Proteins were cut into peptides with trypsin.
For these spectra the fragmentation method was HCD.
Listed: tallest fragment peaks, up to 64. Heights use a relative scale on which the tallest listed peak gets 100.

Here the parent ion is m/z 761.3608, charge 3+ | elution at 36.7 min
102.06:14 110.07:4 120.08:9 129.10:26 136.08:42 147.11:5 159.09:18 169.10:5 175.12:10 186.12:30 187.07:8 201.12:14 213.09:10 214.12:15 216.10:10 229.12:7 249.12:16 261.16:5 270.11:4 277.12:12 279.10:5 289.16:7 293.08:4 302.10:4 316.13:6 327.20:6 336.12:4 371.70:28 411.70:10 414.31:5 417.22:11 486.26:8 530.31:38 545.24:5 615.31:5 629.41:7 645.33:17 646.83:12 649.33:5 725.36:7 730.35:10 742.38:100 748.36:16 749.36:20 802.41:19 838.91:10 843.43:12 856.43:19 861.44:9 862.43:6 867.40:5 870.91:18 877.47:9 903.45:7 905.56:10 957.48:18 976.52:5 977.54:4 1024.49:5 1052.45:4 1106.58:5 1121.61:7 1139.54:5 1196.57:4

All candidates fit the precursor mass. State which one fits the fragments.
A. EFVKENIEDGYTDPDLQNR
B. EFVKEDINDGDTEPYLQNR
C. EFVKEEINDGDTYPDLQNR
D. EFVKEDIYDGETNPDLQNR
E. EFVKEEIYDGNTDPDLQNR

The answer is D, EFVKEDIYDGETNPDLQNR.

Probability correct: 99%
Marked peaks: 175.12 -> y1 | 289.16 -> y2 | 417.22 -> y3 | 530.31 -> y4 | 645.33 -> y5 | 742.38 -> y6 | 371.70 -> y6 2+ | 856.43 -> y7 | 957.48 -> y8 | 277.12 -> b2 | 748.36 -> b6 | 861.44 -> b7 | 1024.49 -> b8 | 1139.54 -> b9 | 1196.57 -> b10 | 725.36 -> y6-NH3 | 615.31 -> b5-H2O | 730.35 -> b6-H2O | 843.43 -> b7-H2O | 102.06 -> a1 | 249.12 -> a2 | 187.07 -> int GE | 201.12 -> int DI-CO | 213.09 -> int PD | 216.10 -> int TN | 229.12 -> int DI | 279.10 -> int YD | 302.10 -> int DGE | 336.12 -> int YDG | 486.26 -> int KEDI | 120.08 -> imm F | 136.08 -> imm Y